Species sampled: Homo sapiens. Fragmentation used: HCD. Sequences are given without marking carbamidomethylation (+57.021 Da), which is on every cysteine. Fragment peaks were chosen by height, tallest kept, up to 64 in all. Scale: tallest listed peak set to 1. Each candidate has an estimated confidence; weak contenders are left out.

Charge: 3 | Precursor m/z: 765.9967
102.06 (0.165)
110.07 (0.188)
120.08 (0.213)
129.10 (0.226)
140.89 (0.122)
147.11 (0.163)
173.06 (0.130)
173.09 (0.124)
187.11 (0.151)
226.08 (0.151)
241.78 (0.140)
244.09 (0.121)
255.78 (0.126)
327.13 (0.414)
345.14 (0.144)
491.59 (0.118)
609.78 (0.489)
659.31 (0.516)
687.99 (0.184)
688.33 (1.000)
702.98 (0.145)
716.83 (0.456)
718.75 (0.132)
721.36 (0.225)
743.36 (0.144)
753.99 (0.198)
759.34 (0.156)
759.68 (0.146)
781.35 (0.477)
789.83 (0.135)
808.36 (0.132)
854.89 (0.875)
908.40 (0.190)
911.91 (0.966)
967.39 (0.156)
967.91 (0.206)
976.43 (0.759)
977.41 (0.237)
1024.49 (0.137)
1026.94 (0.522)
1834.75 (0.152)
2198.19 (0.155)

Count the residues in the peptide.
21 residues long.

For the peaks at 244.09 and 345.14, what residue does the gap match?
Gap: 101.05 | Match: threonine (T) | Residue mass: 101.05

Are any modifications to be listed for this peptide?
No, none.

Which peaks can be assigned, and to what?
{"147.11": "y1 +K", "721.36": "y6", "609.78": "y11^2+", "659.31": "y12^2+ +V", "716.83": "y13^2+ +D", "781.35": "y14^2+ +E", "854.89": "y15^2+ +F", "911.91": "y16^2+ +N", "976.43": "y17^2+ +E", "1026.94": "y18^2+ +T", "173.06": "b2 +GD", "244.09": "b3 +A", "345.14": "b4 +T", "129.10": "y1-H2O", "967.91": "y17-NH3^2+", "226.08": "b3-H2O", "327.13": "b4-H2O", "173.09": "int. AT", "102.06": "imm. E", "110.07": "imm. H", "120.08": "imm. F"}

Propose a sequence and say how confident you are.
  GDATENFEDVGHSTDAREMSK (99%)